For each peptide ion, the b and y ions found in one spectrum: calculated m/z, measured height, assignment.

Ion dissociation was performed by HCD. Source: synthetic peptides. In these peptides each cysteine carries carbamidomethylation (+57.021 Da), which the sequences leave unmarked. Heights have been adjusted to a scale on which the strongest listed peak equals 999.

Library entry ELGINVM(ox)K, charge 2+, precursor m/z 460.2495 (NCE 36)
(147.113, 283) = y1
(243.134, 63) = b2
(294.148, 999) = y2
(300.155, 20) = b3
(393.217, 311) = y3
(507.260, 673) = y4
(620.344, 65) = y5
(677.365, 400) = y6
(790.449, 14) = y7

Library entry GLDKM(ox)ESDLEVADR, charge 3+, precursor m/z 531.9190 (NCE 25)
(171.113, 141) = b2
(175.119, 131) = y1
(230.629, 65) = y4++
(286.140, 52) = b3
(290.146, 85) = y2
(351.693, 93) = y6++
(361.183, 567) = y3
(414.235, 16) = b4
(446.689, 186) = b8++
(460.251, 999) = y4
(503.232, 140) = b9++
(567.753, 181) = b10++
(589.294, 844) = y5
(617.287, 23) = b11++
(654.809, 43) = y11++
(690.313, 77) = b6
(702.378, 205) = y6
(712.322, 336) = y12++
(777.345, 62) = b7
(817.405, 106) = y7
(892.372, 739) = b8
(1005.456, 158) = b9
(1134.498, 175) = b10

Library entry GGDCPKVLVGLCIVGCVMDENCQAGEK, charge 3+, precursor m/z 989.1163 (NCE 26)
(147.113, 199) = y1
(333.177, 361) = y3
(390.108, 67) = b4
(404.214, 176) = y4
(492.253, 102) = b10++
(532.273, 160) = y5
(548.795, 255) = b11++
(628.810, 489) = b12++
(640.766, 70) = y11++
(685.352, 308) = b13++
(692.303, 227) = y6
(714.324, 144) = b7
(734.886, 109) = b14++
(806.346, 257) = y7
(827.408, 186) = b8
(892.946, 74) = b17++
(926.476, 398) = b9
(935.384, 274) = y16++
(935.389, 274) = y8
(983.498, 490) = b10
(1050.416, 752) = y9
(1096.582, 498) = b11
(1181.456, 999) = y10
(1256.613, 314) = b12
(1280.525, 223) = y11
(1369.697, 207) = b13
(1440.555, 199) = y12
(1468.765, 153) = b14
(1497.577, 753) = y13
(1525.786, 74) = b15
(1596.645, 165) = y14

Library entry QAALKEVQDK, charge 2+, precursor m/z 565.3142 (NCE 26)
(147.113, 411) = y1
(200.103, 506) = b2
(262.140, 391) = y2
(271.140, 384) = b3
(373.706, 65) = y6++
(384.224, 249) = b4
(390.198, 178) = y3
(465.766, 476) = y8++
(489.267, 310) = y4
(492.261, 68) = b9++
(501.285, 414) = y9++
(618.309, 551) = y5
(641.362, 65) = b6
(740.430, 53) = b7
(746.404, 790) = y6
(859.488, 495) = y7
(868.489, 72) = b8
(930.525, 999) = y8
(983.516, 281) = b9
(1001.563, 166) = y9

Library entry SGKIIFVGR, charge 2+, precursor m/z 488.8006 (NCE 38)
(145.061, 25) = b2
(175.119, 130) = y1
(232.140, 63) = y2
(273.156, 166) = b3
(331.209, 79) = y3
(386.240, 307) = b4
(416.774, 20) = y7++
(445.285, 6) = y8++
(478.277, 422) = y4
(499.324, 23) = b5
(591.361, 999) = y5
(646.392, 5) = b6
(704.445, 675) = y6
(832.540, 24) = y7
(889.562, 6) = y8

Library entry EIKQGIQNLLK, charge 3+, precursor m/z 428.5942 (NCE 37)
(147.113, 999) = y1
(187.144, 19) = y3++
(243.134, 27) = b2
(244.166, 8) = y4++
(260.197, 970) = y2
(308.195, 19) = y5++
(373.281, 310) = y3
(487.324, 358) = y4
(499.287, 20) = b4
(556.309, 82) = b5
(569.335, 4) = b10++
(615.382, 302) = y5
(728.466, 18) = y6
(785.488, 57) = y7
(911.495, 6) = b8
(913.547, 23) = y8

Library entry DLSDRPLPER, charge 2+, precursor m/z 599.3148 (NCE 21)
(175.119, 225) = y1
(229.118, 23) = b2
(384.230, 741) = y6++
(401.214, 31) = y3
(485.259, 33) = y8++
(541.801, 999) = y9++
(587.278, 77) = b5
(611.351, 87) = y5
(797.415, 52) = b7
(1023.511, 191) = b9

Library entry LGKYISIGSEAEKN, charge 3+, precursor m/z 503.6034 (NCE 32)
(133.061, 228) = y1
(171.113, 115) = b2
(231.121, 30) = y4++
(261.156, 746) = y2
(288.181, 8) = b5++
(295.643, 16) = y5++
(299.208, 135) = b3
(331.697, 78) = b6++
(339.159, 93) = y6++
(367.669, 21) = y7++
(388.239, 19) = b7++
(390.198, 324) = y3
(416.750, 18) = b8++
(424.211, 31) = y8++
(460.266, 20) = b9++
(461.235, 814) = y4
(462.271, 277) = b4
(575.355, 236) = b5
(590.278, 336) = y5
(662.387, 999) = b6
(669.849, 21) = y12++
(677.310, 313) = y6
(698.359, 45) = y13++
(734.332, 971) = y7
(775.471, 106) = b7
(832.493, 76) = b8
(847.416, 68) = y8
(919.525, 25) = b9
(934.448, 70) = y9
(1047.532, 28) = y10
(1048.567, 16) = b10
(1210.595, 23) = y11

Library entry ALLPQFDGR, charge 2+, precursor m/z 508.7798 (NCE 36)
(175.119, 47) = y1
(185.128, 503) = b2
(232.140, 445) = y2
(298.213, 17) = b3
(311.651, 7) = y5++
(347.167, 45) = y3
(360.177, 382) = y6++
(416.719, 10) = y7++
(494.236, 252) = y4
(622.294, 234) = y5
(719.347, 999) = y6
(832.431, 114) = y7

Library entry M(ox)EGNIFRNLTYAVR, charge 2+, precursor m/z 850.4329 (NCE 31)
(175.119, 700) = y1
(274.187, 41) = y2
(277.085, 35) = b2
(345.224, 104) = y3
(508.288, 53) = y4
(561.234, 41) = b5
(596.793, 48) = b10++
(609.336, 50) = y5
(712.394, 999) = y12++
(776.915, 61) = y13++
(836.462, 201) = y7
(1192.578, 45) = b10
(1525.747, 50) = b13

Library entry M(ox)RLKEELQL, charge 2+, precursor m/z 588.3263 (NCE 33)
(132.102, 130) = y1
(260.160, 559) = y2
(304.144, 184) = b2
(337.686, 83) = b5++
(373.245, 67) = y3
(402.208, 306) = b6++
(417.228, 301) = b3
(458.750, 739) = b7++
(522.779, 704) = b8++
(545.323, 277) = b4
(674.365, 289) = b5
(759.425, 42) = y6
(803.408, 999) = b6
(872.509, 46) = y7
(916.492, 956) = b7
(1044.551, 75) = b8

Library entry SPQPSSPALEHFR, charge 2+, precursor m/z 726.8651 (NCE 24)
(175.119, 25) = y1
(185.092, 75) = b2
(313.151, 171) = b3
(322.187, 27) = y2
(410.203, 24) = b4
(435.235, 25) = y7++
(459.246, 65) = y3
(478.751, 14) = y8++
(497.235, 38) = b5
(522.267, 11) = y9++
(570.793, 305) = y10++
(584.267, 63) = b6
(588.289, 53) = y4
(634.823, 150) = y11++
(639.809, 5) = b12++
(683.349, 122) = y12++
(701.373, 24) = y5
(752.357, 10) = b8
(772.410, 11) = y6
(865.441, 18) = b9
(869.463, 228) = y7
(956.495, 69) = y8
(994.484, 20) = b10
(1043.527, 69) = y9
(1131.543, 13) = b11
(1140.580, 999) = y10
(1268.638, 77) = y11
(1278.611, 15) = b12